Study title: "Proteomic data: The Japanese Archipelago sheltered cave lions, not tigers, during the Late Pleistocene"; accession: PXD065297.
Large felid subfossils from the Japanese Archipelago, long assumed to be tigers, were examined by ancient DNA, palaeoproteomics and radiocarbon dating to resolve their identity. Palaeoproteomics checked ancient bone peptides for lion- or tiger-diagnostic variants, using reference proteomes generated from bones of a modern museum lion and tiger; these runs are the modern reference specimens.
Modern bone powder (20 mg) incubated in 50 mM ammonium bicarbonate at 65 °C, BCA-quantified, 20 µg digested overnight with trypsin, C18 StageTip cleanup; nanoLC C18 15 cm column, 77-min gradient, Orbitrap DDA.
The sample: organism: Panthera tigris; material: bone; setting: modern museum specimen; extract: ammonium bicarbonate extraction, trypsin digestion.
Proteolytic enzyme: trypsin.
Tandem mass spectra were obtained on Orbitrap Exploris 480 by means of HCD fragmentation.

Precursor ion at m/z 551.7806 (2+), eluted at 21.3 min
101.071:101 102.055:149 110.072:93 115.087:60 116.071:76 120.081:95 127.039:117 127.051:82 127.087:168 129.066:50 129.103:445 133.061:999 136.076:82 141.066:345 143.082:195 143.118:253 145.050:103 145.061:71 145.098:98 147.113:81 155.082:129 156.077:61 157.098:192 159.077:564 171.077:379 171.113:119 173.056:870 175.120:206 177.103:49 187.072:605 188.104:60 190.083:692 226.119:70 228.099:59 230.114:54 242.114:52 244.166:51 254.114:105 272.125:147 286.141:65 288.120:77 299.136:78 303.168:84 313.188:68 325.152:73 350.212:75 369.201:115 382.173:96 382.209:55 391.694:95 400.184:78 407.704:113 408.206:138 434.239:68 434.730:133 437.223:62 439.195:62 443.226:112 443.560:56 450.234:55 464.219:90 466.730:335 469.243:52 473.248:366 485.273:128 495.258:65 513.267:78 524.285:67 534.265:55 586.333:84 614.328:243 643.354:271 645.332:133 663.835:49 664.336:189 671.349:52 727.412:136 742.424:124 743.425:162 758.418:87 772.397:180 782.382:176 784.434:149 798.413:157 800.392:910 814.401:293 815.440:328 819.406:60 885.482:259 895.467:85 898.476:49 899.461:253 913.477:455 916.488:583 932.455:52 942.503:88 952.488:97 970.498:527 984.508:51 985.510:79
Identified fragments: y1 at 133.061, y2 at 190.083, y3 at 303.168, y6 at 645.332, y7 at 758.418, y8 at 815.440, y9 at 916.488, b2 at 187.072, b3 at 288.120, b6 at 614.328, b7 at 671.349, b8 at 800.392, b9 at 913.477, b10 at 970.498, y2-NH3 at 173.056, y3-NH3 at 286.141, y8-NH3 at 798.413, y9-H2O at 898.476, y9-NH3 at 899.461, y9-NH3++ at 450.234, b8-H2O at 782.382, b8-H2O++ at 391.694, b9-H2O at 895.467, b10-H2O at 952.488, a2 at 159.077, a6 at 586.333, a7 at 643.354, a8 at 772.397, a9 at 885.482, a10 at 942.503, int. GL-CO at 143.118, int. GL at 171.113, imm E at 102.055
Best candidate: GETGLRGEIGN
Match probability: 99%
Other candidates: nothing close
Molecular formula: C44H75N15O18 | Precursor neutral mass: 1101.547 Da | Residues the ladder does not order: G1-E2